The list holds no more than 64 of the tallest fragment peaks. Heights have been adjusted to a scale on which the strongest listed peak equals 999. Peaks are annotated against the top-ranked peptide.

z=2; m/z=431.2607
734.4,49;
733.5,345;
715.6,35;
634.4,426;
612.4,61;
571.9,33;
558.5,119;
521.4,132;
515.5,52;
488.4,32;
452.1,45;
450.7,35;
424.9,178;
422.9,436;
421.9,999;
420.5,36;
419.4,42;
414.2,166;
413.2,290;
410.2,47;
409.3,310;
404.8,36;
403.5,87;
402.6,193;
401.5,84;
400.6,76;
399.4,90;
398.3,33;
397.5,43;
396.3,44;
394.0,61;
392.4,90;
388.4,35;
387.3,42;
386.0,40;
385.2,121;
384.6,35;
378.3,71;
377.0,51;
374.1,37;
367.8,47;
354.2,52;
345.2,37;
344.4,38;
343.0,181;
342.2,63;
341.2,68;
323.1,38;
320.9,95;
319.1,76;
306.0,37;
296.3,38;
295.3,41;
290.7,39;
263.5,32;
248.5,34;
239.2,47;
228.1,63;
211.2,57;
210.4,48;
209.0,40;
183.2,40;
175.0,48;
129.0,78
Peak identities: 319.1 y2 +RK(ox), 521.4 y4 +TT, 634.4 y5 +I, 733.5 y6 +V, 228.1 b2 +QV, 341.2 b3 +I, 211.2 b2-NH3, 323.1 b3-H2O, 421.9 precursor-H2O++, 734.4 y6 M+1
Leading candidate: QVITTRK(ox)
Match confidence: low, 50%
Other candidates: QVLTTRK(ox) - low, 50%
Leucine and isoleucine cannot be told apart here.
Measured neutral mass: 860.507 Da

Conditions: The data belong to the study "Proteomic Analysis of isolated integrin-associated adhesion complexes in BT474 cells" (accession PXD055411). organism=Homo sapiens. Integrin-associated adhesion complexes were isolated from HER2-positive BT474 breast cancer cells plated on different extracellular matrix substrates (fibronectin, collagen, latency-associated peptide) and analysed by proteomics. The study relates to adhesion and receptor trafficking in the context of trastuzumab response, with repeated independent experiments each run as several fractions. Conditions of this sample: strain: BT474; material: isolated integrin-associated adhesion complexes. The instrument in this experiment was LTQ FT. Low-resolution MS/MS; allow 0.5 m/z on fragment masses.